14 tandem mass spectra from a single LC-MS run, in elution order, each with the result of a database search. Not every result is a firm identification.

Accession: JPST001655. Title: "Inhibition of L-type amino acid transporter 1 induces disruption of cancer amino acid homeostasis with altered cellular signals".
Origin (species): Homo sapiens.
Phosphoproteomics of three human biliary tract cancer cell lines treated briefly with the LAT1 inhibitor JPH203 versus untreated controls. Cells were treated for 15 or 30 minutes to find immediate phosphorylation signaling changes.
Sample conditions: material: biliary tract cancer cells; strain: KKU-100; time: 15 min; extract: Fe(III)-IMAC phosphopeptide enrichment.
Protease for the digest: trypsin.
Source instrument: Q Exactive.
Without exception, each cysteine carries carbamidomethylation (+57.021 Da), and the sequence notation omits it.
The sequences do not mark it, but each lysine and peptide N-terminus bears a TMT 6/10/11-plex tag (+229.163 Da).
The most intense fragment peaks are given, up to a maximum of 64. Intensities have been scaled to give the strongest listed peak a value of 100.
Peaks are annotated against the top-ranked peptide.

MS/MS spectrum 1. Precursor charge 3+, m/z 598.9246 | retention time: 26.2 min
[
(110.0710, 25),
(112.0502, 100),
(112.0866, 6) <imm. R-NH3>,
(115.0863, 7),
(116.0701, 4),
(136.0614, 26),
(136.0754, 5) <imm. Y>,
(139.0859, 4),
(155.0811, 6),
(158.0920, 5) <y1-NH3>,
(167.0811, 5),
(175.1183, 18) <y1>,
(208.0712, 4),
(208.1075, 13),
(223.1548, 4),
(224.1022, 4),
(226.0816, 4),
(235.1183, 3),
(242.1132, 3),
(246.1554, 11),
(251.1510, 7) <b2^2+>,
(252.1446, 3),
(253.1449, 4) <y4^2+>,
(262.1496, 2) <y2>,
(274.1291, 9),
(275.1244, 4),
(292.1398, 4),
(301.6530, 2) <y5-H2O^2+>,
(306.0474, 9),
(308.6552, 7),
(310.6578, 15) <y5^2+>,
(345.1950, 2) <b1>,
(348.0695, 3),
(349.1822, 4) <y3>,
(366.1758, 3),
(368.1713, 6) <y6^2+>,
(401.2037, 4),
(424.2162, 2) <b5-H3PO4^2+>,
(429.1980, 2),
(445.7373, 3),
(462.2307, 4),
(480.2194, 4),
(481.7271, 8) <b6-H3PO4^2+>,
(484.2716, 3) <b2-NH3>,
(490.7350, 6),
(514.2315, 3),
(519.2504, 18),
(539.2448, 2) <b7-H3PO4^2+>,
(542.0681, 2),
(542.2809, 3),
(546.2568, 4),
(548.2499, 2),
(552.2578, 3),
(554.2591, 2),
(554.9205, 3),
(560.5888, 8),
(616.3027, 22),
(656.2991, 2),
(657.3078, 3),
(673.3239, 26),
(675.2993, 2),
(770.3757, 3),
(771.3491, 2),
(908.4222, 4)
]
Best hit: DRYNS(ph)DN(deam)DRSSR (0.90)

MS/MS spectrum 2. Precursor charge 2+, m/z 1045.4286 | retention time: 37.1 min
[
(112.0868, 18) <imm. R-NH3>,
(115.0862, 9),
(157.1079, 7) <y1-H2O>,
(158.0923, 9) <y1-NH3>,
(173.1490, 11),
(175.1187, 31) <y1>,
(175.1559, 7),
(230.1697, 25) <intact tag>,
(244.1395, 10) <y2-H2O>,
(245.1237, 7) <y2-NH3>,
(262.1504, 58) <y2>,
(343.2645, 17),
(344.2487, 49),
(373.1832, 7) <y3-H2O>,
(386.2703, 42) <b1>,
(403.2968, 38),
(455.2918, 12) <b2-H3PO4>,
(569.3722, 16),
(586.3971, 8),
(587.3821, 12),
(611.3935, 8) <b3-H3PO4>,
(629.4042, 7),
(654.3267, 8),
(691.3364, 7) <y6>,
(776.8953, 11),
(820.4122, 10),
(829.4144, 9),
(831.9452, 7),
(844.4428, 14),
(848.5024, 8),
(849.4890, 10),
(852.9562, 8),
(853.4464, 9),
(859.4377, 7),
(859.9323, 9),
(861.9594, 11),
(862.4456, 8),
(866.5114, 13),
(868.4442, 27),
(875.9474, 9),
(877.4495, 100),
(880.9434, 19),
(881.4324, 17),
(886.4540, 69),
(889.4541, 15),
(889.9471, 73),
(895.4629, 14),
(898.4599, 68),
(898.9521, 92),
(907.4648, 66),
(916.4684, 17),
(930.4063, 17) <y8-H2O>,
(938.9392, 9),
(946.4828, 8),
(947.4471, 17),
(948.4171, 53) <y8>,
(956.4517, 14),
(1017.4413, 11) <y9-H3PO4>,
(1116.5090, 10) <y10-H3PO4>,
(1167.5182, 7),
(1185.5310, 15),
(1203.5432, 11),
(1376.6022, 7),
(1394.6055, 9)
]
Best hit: RS(ph)RS(ph)VS(ph)PCSNVESR (0.80)

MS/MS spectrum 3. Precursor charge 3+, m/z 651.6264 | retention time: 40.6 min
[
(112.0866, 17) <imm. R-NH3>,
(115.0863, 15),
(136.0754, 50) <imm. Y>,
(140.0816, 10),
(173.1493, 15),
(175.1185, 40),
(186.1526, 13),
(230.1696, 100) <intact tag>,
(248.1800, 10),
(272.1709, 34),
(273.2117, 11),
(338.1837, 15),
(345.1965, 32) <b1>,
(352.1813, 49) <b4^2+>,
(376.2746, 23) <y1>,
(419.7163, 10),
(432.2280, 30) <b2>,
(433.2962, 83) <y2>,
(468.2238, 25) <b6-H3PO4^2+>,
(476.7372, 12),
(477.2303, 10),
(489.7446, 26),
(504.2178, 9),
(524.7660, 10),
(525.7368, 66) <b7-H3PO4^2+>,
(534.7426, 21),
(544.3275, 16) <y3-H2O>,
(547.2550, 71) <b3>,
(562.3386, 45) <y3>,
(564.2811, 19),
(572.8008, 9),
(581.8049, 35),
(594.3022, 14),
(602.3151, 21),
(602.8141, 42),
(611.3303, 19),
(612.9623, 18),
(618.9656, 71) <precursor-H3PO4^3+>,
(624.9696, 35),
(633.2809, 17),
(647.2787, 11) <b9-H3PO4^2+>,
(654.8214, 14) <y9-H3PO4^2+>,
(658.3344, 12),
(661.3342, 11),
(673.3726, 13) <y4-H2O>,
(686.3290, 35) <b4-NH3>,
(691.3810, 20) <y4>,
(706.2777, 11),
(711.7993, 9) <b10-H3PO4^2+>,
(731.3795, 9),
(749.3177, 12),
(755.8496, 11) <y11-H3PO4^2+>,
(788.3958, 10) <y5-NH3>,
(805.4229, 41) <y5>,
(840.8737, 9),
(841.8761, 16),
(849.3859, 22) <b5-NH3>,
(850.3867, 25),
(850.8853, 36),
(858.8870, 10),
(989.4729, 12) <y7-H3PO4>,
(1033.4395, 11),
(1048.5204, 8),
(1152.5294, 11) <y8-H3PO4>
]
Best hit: DSDRYS(ph)DNEEGK (0.99)

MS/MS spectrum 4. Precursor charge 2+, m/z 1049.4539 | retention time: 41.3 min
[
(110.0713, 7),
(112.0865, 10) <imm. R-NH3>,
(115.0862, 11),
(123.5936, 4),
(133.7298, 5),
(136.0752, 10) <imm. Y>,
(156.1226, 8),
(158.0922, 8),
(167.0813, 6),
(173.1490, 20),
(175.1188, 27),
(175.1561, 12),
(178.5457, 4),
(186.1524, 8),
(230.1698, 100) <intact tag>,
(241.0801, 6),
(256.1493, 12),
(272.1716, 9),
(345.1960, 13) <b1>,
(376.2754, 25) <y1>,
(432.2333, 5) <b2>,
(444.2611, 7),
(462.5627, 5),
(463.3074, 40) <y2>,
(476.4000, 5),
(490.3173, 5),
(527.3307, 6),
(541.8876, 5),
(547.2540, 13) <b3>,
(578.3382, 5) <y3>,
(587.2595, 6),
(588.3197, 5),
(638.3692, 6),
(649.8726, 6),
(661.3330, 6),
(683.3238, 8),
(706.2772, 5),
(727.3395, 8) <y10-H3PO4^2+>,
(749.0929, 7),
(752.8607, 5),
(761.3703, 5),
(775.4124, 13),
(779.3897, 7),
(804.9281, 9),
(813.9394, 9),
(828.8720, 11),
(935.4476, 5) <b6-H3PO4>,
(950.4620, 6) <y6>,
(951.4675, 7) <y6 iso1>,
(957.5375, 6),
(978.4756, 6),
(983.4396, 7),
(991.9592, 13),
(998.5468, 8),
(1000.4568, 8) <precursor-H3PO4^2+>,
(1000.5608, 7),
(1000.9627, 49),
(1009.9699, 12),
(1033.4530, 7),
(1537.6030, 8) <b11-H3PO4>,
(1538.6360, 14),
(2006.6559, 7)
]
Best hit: DSDRYS(ph)DNEEDSK (0.99)

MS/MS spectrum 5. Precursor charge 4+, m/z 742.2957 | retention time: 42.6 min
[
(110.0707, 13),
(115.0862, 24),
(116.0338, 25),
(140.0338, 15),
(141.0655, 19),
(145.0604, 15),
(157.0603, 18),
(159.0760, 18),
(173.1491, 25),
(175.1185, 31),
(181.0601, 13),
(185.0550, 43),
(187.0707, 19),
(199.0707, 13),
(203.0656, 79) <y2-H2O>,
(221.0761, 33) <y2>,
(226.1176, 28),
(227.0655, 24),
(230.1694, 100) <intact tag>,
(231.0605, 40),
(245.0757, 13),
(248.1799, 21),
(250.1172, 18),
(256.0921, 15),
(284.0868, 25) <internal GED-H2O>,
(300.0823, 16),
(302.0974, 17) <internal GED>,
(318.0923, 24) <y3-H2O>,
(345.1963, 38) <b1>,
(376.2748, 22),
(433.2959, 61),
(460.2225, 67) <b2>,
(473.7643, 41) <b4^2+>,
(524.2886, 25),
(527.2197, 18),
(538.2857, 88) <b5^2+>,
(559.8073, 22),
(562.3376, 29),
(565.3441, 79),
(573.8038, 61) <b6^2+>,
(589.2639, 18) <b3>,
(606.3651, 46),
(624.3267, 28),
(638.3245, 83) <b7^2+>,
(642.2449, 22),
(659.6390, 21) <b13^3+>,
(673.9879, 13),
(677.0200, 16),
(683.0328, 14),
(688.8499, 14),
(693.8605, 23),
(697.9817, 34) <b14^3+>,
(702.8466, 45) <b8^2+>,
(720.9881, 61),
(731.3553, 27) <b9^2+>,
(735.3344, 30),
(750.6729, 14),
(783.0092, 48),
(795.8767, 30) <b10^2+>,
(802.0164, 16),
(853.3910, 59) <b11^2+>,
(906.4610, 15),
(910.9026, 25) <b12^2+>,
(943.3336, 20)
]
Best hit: DDEKEAEEGEDDRDS(ph)AN(deam)GEDDS (0.80); alternatively DDEKEAEEGEDDRDS(ph)ANGEDDS isolated at M+1 (0.10)
The 1 Da shift has two readings: isotope or deamidation.

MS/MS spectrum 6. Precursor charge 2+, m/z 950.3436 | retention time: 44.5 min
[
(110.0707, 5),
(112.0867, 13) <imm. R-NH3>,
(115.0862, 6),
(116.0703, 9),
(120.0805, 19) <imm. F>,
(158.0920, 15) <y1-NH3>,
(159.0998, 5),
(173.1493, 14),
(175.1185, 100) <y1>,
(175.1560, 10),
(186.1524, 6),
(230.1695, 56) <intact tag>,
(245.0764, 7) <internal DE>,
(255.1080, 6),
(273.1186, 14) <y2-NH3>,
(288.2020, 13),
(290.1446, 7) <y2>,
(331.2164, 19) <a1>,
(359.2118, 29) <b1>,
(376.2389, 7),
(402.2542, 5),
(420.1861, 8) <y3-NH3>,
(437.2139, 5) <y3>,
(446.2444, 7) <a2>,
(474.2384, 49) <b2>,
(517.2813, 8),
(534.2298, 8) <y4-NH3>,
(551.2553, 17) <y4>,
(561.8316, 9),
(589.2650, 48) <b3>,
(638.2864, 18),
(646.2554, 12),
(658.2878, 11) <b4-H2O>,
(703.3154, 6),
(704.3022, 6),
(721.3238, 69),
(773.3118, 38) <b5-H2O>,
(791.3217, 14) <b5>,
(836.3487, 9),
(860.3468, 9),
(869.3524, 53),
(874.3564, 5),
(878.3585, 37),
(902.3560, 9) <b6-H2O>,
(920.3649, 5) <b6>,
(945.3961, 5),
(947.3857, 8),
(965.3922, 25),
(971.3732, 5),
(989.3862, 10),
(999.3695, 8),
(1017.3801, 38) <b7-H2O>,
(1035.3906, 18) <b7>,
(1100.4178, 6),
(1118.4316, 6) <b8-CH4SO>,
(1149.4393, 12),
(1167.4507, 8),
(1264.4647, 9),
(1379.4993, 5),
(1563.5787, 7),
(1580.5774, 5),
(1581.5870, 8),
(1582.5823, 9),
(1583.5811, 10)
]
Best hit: EDDSDEDM(ox)S(ph)NFDR (0.98)

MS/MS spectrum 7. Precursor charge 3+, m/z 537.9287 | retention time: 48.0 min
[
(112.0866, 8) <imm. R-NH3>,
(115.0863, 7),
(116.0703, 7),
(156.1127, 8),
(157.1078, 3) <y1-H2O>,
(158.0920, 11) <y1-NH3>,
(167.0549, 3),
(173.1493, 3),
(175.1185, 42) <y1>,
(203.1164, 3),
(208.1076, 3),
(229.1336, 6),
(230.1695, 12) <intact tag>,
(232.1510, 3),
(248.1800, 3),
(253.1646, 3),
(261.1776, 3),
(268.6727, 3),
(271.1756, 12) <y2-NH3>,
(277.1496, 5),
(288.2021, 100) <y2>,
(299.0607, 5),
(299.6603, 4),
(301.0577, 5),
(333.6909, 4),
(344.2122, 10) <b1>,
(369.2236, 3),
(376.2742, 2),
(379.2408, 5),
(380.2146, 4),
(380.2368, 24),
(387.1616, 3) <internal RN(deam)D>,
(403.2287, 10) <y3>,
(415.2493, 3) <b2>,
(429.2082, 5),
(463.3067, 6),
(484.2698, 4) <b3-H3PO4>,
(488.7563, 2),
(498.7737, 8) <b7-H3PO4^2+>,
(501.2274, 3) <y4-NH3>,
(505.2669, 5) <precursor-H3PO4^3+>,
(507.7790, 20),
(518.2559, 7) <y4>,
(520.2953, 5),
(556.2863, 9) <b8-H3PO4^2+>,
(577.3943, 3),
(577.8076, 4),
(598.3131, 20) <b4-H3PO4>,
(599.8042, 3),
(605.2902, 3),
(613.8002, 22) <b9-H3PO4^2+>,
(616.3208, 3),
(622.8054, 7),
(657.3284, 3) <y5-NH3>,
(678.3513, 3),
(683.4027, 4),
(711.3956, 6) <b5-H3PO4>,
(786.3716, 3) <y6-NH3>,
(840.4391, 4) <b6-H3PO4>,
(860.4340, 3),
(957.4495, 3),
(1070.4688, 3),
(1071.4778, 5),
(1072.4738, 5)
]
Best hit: NAS(ph)NLERN(deam)DLR (0.90)

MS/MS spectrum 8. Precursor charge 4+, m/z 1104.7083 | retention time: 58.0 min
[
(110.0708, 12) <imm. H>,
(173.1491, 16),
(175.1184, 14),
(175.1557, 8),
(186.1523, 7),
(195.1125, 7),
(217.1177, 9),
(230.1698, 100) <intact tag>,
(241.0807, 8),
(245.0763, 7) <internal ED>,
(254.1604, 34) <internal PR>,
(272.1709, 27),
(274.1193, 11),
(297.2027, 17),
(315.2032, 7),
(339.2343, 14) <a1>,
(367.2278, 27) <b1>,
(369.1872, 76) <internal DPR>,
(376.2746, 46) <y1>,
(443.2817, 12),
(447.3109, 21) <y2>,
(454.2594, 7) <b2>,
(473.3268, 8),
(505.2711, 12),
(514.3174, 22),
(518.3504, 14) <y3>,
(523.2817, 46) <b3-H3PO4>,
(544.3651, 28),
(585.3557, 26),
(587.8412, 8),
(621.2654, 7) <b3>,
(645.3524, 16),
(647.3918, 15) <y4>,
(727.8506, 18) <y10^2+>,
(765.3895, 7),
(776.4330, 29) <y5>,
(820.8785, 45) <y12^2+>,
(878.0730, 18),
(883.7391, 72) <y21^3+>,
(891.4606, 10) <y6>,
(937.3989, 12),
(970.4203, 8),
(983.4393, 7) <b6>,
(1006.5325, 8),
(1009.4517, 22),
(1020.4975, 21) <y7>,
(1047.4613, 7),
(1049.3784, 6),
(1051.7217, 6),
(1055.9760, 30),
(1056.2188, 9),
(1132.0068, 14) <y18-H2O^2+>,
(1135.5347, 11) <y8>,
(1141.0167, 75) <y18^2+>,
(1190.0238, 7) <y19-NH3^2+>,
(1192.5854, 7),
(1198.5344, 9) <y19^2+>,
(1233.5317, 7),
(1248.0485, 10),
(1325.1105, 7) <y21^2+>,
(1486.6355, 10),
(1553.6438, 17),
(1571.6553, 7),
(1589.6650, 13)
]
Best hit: HSS(ph)PHQS(ph)EDEEDPRN(deam)GPLEEDGERYDEDEEAAK (0.85)

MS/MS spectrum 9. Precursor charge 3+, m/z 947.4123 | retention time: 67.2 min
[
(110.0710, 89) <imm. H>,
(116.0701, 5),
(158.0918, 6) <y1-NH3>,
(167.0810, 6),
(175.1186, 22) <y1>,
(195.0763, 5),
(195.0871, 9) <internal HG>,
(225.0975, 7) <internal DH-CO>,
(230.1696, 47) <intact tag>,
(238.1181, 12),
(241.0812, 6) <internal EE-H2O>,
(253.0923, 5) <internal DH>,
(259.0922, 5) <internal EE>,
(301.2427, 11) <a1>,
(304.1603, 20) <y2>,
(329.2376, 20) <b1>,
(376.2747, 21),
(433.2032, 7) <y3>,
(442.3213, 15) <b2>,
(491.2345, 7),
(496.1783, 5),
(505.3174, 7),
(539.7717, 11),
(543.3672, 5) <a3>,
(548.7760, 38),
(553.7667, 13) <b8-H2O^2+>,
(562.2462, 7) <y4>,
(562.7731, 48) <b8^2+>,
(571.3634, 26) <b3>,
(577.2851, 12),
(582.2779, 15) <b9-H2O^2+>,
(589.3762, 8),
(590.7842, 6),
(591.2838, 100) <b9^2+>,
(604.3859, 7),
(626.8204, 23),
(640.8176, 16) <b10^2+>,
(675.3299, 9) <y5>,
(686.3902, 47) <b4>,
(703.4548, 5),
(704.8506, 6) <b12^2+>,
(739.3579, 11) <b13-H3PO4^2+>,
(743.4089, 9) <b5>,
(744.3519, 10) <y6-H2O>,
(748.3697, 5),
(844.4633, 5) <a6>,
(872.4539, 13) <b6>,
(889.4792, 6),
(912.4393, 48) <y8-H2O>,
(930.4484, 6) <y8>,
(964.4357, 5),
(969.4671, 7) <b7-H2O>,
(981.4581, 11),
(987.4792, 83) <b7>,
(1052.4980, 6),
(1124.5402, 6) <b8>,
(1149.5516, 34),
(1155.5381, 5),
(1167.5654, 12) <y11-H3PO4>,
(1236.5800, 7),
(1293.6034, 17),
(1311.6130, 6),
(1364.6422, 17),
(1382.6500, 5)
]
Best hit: VLEN(deam)GEDHGVAGS(ph)PAS(ph)PASIEEER (0.90)

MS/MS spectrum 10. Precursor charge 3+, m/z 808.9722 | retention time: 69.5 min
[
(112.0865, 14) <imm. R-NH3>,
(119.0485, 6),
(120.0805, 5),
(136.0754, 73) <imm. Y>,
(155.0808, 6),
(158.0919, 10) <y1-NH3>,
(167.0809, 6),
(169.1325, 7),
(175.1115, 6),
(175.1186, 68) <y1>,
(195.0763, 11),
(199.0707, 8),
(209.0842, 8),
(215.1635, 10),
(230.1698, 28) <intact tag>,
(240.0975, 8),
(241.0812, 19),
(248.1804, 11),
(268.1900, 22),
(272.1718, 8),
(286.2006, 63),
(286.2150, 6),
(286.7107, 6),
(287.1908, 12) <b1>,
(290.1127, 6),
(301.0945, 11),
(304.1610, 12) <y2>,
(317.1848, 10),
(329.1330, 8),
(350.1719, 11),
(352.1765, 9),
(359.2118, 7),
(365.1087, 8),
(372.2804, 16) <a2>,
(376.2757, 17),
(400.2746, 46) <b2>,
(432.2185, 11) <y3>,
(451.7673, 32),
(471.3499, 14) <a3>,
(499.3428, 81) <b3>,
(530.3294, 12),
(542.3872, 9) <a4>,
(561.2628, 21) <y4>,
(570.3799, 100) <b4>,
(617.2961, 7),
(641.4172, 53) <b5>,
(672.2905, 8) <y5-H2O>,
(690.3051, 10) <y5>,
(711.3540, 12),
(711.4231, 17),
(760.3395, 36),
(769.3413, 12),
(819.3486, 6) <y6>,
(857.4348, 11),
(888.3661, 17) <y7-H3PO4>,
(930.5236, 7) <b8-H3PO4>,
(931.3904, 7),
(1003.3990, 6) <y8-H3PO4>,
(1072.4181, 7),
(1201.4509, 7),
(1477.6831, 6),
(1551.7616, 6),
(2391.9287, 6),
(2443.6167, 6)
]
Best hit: GLVAAYS(ph)GES(ph)DS(ph)EEEQER (0.95)

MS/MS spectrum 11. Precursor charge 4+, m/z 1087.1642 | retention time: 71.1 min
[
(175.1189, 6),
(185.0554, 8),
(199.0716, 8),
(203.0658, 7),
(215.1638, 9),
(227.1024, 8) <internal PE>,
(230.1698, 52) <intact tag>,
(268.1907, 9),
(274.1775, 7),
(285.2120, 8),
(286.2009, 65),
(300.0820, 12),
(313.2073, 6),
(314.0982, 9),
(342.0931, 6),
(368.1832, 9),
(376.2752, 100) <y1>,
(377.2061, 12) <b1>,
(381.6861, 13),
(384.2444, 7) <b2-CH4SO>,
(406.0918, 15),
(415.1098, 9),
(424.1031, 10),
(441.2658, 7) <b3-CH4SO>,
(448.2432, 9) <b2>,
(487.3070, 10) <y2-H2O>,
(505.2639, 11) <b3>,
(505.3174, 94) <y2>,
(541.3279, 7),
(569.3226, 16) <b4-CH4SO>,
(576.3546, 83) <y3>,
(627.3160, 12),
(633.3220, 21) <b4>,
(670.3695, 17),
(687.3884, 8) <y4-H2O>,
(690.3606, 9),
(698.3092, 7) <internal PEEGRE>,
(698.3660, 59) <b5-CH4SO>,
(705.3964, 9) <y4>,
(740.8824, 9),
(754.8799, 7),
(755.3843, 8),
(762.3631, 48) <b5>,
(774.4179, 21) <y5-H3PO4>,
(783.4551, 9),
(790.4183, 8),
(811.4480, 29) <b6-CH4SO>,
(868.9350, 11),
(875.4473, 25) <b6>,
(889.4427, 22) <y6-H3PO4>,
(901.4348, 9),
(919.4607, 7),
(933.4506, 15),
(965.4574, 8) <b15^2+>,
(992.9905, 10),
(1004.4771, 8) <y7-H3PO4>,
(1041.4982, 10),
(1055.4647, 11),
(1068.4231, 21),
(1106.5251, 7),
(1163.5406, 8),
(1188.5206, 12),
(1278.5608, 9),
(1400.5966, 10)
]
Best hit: M(ox)AGQEIPEEGREVEEFS(ph)EDDDEDDS(ph)DDS(ph)EAEK (0.70)

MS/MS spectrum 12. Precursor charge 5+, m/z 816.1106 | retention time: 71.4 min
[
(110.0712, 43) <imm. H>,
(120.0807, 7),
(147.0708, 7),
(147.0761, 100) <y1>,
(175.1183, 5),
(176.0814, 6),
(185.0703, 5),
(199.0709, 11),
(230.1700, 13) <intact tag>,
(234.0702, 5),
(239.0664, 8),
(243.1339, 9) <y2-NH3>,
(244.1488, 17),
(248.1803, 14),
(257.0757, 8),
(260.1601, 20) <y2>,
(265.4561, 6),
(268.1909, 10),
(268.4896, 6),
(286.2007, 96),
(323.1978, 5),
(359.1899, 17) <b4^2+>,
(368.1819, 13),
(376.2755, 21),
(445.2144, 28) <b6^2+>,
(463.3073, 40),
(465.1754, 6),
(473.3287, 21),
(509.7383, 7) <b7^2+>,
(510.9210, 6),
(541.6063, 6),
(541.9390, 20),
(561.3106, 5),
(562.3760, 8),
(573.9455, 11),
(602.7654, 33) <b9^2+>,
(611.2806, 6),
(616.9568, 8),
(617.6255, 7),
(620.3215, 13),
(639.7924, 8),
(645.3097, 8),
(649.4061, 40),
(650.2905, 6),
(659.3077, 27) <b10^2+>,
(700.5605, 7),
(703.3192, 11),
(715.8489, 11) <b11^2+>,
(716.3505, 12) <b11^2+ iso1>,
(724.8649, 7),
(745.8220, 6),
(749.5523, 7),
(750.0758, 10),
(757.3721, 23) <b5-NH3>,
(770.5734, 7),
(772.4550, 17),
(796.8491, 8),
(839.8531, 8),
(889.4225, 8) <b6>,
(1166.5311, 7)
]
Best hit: TRDDGDEEGLLT(ph)HS(ph)EEELEHS(ph)QDT(ph)DADDGALQ (0.85)

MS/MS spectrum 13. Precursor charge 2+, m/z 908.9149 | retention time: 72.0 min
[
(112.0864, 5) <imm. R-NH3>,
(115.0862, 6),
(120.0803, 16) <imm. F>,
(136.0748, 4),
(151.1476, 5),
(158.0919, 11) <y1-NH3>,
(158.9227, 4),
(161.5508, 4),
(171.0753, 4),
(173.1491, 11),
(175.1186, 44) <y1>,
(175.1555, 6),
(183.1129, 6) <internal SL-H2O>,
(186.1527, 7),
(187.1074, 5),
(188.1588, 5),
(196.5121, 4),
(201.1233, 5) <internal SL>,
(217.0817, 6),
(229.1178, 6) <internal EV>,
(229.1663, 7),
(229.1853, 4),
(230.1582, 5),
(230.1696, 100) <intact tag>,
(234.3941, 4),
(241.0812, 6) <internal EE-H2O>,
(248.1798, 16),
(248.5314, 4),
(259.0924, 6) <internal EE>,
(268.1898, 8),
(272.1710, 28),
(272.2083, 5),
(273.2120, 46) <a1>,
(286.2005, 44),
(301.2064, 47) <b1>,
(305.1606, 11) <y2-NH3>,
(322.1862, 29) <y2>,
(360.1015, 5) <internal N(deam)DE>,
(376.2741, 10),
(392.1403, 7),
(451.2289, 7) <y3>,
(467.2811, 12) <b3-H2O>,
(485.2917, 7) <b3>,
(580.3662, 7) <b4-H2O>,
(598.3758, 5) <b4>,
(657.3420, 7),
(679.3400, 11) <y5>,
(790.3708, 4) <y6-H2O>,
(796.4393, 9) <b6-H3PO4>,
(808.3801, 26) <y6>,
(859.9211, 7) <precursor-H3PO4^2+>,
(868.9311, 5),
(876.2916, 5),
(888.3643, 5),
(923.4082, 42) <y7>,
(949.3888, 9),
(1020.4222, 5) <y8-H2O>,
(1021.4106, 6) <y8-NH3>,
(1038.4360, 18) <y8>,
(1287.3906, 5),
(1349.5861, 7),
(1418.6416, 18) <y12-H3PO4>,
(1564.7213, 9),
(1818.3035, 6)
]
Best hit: APSLT(ph)N(deam)DEVEEFR (0.90)

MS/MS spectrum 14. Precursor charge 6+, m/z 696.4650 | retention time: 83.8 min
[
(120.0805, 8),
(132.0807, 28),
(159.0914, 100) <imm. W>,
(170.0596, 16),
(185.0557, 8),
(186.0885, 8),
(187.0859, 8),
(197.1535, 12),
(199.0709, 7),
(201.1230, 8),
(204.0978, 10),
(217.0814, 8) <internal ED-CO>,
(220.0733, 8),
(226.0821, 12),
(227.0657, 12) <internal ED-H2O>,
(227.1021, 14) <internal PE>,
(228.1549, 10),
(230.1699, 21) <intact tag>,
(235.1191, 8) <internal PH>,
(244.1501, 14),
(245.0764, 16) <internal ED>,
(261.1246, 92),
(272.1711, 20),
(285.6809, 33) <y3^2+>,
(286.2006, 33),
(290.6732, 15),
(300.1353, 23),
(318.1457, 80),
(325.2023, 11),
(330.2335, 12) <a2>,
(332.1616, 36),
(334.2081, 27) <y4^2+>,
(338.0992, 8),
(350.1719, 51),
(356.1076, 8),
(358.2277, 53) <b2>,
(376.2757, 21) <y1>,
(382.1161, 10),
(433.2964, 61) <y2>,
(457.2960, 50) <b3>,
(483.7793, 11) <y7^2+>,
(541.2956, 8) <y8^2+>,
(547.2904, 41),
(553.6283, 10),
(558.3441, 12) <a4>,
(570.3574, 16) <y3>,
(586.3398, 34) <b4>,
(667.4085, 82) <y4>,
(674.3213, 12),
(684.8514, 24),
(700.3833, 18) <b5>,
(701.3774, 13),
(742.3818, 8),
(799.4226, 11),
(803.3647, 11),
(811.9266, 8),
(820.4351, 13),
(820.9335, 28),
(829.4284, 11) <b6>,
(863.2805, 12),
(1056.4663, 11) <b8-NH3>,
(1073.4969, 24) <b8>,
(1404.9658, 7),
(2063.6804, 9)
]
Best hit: GAVENEEDLPELS(ph)DS(ph)GDEAAWEDEDDADLPHGK isolated at M+1 (0.90)